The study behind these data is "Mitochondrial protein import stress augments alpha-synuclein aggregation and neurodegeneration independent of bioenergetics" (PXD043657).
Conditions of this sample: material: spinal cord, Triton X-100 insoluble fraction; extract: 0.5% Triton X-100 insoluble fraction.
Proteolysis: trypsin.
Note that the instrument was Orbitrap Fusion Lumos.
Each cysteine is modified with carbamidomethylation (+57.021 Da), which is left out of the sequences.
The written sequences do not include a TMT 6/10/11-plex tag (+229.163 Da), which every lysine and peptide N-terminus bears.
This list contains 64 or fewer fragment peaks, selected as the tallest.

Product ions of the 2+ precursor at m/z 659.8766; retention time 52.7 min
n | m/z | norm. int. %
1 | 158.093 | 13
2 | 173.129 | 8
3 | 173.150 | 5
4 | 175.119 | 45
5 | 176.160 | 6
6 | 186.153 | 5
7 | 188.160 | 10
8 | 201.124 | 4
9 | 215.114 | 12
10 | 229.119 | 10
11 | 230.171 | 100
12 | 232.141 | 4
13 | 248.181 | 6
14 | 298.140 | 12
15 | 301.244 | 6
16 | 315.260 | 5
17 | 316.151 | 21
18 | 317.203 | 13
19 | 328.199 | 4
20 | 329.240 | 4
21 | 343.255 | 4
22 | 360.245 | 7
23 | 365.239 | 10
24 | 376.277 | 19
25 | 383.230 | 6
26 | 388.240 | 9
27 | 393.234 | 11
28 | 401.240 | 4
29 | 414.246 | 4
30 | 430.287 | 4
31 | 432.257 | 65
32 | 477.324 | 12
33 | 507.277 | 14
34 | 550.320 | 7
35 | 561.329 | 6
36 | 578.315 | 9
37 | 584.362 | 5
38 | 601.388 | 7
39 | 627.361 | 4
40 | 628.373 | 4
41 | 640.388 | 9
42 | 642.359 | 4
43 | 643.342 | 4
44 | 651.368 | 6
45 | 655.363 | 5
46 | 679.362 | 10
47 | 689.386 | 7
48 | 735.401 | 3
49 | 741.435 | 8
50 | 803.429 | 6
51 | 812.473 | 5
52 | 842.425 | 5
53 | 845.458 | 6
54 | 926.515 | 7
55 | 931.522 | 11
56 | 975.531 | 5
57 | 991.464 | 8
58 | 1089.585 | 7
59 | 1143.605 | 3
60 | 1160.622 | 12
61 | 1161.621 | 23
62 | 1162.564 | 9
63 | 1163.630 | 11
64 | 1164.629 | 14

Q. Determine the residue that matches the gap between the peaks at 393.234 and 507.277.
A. Between the peaks lies a gap of 114.043, matching asparagine (N), for which the residue mass is 114.043.

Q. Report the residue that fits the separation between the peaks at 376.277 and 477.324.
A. The gap equals 101.047 and corresponds to threonine (T), which has a residue mass of 101.048.

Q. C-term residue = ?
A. Lysine [K].

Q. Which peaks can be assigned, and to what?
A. y1 (376.277), y2 (477.324), y3 (640.388), y4 (741.435), y5 (812.473), y6 (926.515), b1 (393.234), b2 (507.277), b3 (578.315), b4 (679.362), b5 (842.425), a1 (365.239), a3 (550.320), prec-NH3++ (651.368), intact tag (230.171)

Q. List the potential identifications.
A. {"YNATYTK": "99%"}
Probably mixed in: VTMQNLNDR (2+), giving y1 (175.119), b2 (430.287), b3 (561.329), b4 (689.386), b5 (803.429), y8 (991.464)